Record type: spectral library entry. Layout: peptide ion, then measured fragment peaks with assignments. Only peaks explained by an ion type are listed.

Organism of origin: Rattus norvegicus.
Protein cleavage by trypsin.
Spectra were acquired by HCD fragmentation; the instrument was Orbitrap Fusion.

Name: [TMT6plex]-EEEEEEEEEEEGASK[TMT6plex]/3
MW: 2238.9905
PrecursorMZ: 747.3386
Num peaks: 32
187.071 63 int EG
230.170 378 tag ion
231.097 173 int EE-28
241.082 999 int EE-18
259.092 579 int EE
331.218 48 a1
359.214 115 b1
370.125 196 int EEE-18
376.277 424 y1
388.135 101 int EEE
460.262 52 a2
463.309 892 y2
488.256 183 b2
534.346 324 y3
573.356 54 y4-18
589.304 92 a3
591.367 906 y4
617.299 426 b3
702.400 94 y5-18
720.411 310 y5
847.389 183 a5
849.453 83 y6
857.377 56 b5-18
875.384 902 b5
976.432 188 a6
978.492 57 y7
986.416 74 b6-18
1004.426 753 b6
1105.474 104 a7
1115.460 53 b7-18
1133.469 415 b7
1262.511 224 b8
Chance of being right: 99%

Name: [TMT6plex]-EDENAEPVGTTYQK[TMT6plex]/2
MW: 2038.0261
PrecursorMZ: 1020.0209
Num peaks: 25
136.076 46 immonium Y
230.170 999 tag ion
254.150 65 int PVG
331.218 184 a1
359.213 259 b1
376.276 344 y1
474.240 714 b2
487.309 56 y2-17
504.335 225 y2
575.288 161 a3
603.283 333 b3
667.398 178 y3
689.330 239 a4
717.325 707 b4
760.368 355 a5
768.446 94 y4
788.363 365 b5
889.410 246 a6
899.393 44 b6-18
900.379 68 b6-17
917.405 539 b6
926.515 143 y6
1014.458 99 b7
1113.525 48 b8
1122.635 240 y8
Chance of being right: 99%